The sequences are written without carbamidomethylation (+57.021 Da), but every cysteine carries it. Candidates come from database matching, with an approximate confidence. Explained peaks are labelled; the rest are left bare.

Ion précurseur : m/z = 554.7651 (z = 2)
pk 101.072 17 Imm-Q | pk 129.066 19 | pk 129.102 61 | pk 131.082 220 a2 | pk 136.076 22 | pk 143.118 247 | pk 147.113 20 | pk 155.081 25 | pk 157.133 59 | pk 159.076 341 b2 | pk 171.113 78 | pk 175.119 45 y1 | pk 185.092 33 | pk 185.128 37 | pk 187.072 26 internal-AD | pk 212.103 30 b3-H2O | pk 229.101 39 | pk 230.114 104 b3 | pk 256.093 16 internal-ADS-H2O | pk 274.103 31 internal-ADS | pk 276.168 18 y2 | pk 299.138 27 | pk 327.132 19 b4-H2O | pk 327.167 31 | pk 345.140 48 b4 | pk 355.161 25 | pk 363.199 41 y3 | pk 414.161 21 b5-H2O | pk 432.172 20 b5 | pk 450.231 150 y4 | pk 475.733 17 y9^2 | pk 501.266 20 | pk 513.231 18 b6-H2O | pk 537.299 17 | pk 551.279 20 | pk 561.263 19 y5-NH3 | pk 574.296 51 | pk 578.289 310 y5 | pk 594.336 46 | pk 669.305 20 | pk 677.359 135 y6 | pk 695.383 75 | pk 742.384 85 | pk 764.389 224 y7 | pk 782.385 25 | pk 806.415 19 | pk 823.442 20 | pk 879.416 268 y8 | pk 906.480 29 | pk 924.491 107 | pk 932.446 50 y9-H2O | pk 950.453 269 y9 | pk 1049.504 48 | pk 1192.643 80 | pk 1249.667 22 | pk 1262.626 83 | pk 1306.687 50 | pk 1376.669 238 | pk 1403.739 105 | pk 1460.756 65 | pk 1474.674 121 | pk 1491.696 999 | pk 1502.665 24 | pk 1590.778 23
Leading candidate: SAADSVQSSTR
Probability correct: 99%
Precursor mass error: +0.0 ppm | Intensity explained: 44% | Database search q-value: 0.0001 | Source protein: Protein FAM83G (FAM83G, A6ND36) | Protein positions: 722-732 | Protein's organism: Homo sapiens | Measured neutral mass: 1107.516 Da | Order not shown by the fragments: S1-A2

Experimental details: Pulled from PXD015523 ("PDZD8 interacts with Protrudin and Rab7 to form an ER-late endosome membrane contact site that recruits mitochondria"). Sample from Homo sapiens. Experimental condition: strain: HCT116; material: cells; treatment: DSP crosslinking; extract: immunoprecipitation, on-bead tryptic digest. The proteins underwent trypsin digestion. Which instrument? Q Exactive Plus. Fragments with a clear isotope pattern were recalculated as singly charged ions.